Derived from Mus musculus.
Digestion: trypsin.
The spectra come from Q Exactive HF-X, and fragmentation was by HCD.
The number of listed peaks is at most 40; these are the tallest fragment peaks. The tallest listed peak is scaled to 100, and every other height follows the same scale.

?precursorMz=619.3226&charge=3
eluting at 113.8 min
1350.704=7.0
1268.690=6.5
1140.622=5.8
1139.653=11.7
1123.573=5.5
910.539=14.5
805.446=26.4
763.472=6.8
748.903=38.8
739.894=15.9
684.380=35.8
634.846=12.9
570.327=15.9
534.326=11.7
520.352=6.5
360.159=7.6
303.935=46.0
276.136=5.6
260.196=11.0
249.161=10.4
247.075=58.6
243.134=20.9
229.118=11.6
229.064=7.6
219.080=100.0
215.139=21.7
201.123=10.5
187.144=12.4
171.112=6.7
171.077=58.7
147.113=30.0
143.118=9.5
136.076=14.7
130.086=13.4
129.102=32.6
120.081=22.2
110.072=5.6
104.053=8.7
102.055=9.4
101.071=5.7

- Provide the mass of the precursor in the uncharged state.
  Result 1854.946 Da; calc: (m/z − 1.00728) × 3.

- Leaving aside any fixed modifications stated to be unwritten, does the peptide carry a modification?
  No, none to report.

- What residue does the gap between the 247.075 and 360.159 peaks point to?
  gap=113.084; residue=leucine or isoleucine (L/I); residue mass=113.084

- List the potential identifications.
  {"DMIEVETQFKDFLLK": "99%"}

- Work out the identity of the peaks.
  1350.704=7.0 ?
1268.690=6.5 y(10)
1140.622=5.8 ?
1139.653=11.7 y(9)
1123.573=5.5 ?
910.539=14.5 y(7)
805.446=26.4 y(13)++
763.472=6.8 y(6)
748.903=38.8 y(12)++
739.894=15.9 y(12)-H2O++
684.380=35.8 y(11)++
634.846=12.9 y(10)++
570.327=15.9 y(9)++
534.326=11.7 ?
520.352=6.5 y(4)
360.159=7.6 b(3)
303.935=46.0 ?
276.136=5.6 int(QF)
260.196=11.0 y(2)
249.161=10.4 ?
247.075=58.6 b(2)
243.134=20.9 int(IE)
229.118=11.6 int(EV)
229.064=7.6 b(2)-H2O
219.080=100.0 a(2)
215.139=21.7 int(IE-CO)
201.123=10.5 int(EV-CO)
187.144=12.4 y(3)++
171.112=6.7 ?
171.077=58.7 ?
147.113=30.0 y(1)
143.118=9.5 ?
136.076=14.7 ?
130.086=13.4 y(1)-NH3
129.102=32.6 y(1)-H2O
120.081=22.2 imm. F
110.072=5.6 ?
104.053=8.7 imm. M
102.055=9.4 imm. E
101.071=5.7 imm. Q

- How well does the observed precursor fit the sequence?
  We calculate m/z 619.3219, so the error is +1.2 ppm.